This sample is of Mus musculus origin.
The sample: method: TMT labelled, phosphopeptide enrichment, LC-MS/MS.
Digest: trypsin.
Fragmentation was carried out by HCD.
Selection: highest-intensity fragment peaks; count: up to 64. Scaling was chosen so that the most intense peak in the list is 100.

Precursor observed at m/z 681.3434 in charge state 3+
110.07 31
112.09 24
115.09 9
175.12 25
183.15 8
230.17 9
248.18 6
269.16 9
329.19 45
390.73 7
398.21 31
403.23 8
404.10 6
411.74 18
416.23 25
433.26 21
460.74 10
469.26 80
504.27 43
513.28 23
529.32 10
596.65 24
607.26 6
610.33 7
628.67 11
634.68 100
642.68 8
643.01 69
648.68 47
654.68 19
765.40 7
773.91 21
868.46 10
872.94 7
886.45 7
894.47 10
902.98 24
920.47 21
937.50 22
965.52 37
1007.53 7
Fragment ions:
m/z 110.07: Imm-H
m/z 112.09: Imm-R-NH3
m/z 175.12: y(1)
m/z 230.17: cleaved tag
m/z 329.19: y(3)
m/z 398.21: y(4)-H3PO4
m/z 403.23: b(5)-NH3²⁺
m/z 411.74: b(5)²⁺
m/z 416.23: b(2)
m/z 460.74: b(6)-NH3²⁺
m/z 469.26: b(6)²⁺
m/z 504.27: y(10)-H3PO4²⁺
m/z 529.32: b(3)
m/z 610.33: int(PLGARD)
m/z 648.68: prec-H3PO4³⁺
m/z 765.40: b(12)-NH3²⁺
m/z 773.91: b(12)²⁺
m/z 920.47: b(6)-NH3
m/z 937.50: b(6)
m/z 1007.53: y(10)-H3PO4
Assignment: (+229.16)-GELHRDPLGARDS(+79.97)PGR [90%]
Modifications: a TMT 6/10/11-plex tag on the N-terminus and phosphorylation on S13
Chemical formula: C79[13C]4H138N28[15N]O29P
Precursor mass error: +1.3 ppm
Matched intensity: 54%
Bond coverage: 7 of 15
Protein's organism: Mus musculus
Precursor neutral mass: 2041.008 Da
Order not shown by the fragments: G1-E2, H4-R5, P7-D12, P14-G15